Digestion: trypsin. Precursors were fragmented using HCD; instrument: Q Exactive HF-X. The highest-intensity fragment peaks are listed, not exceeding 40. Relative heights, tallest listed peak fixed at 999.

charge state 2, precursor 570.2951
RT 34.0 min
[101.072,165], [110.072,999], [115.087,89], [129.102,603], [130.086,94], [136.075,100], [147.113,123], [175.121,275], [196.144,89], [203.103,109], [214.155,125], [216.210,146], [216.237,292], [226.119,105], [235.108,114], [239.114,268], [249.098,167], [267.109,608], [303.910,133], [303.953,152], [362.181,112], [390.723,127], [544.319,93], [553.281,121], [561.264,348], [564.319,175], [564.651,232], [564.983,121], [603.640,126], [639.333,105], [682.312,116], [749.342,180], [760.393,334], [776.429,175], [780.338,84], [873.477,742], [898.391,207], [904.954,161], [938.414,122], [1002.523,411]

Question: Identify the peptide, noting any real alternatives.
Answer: HEISELQQR
Chance of being right: 99%

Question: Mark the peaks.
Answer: 101.072 (immonium Q), 110.072 (immonium H), 175.121 (y1), 239.114 (a2), 249.098 (b2-18), 267.109 (b2), 362.181 (b3-18), 544.319 (y4), 760.393 (y6), 873.477 (y7), 1002.523 (y8)

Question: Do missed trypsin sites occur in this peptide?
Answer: No missed cleavages.

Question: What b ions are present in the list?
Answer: b2.